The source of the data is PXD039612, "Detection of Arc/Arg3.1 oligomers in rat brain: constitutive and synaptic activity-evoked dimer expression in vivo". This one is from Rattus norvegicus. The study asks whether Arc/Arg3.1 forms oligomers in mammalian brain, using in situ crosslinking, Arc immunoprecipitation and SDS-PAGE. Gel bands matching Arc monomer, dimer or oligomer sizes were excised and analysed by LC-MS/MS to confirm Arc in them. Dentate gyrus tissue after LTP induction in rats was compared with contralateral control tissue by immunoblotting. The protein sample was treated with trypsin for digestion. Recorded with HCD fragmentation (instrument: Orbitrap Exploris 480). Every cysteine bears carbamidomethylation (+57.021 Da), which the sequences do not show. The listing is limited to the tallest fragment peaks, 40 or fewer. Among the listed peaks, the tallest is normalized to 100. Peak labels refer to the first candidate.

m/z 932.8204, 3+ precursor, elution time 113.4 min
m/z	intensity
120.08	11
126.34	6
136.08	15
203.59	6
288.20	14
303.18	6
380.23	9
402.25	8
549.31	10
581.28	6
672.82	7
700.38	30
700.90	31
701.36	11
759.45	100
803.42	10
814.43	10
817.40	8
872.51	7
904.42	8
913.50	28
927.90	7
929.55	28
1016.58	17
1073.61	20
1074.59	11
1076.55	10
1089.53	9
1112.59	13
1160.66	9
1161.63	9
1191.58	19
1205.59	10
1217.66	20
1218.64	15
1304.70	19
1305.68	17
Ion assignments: immonium F (120.08), immonium Y (136.08), y2 (303.18), y6 2+ (380.23), y3 (402.25), y4 (549.31), y6 (759.45), b7 (814.43), b8 (913.50), y8 (929.55), y9 (1016.58), y10 (1073.61), b9 (1076.55), y11 (1160.66), b10 (1191.58), y12 (1217.66)
Proposed sequence: DKTLQDLVYDLSTSGSGSGLPLFVQR, near certain, 99%
Molecular formula: C123H198N32O42; Calculated monoisotopic mass: 2795.4341 Da; Precursor error: +1.9 ppm; Explained intensity: 56%; Species: Rattus norvegicus; Precursor neutral mass: 2795.439 Da; Residues whose order the peaks leave open: D1-L7, L11-S14, G19-L20, P21-L22, Q25-R26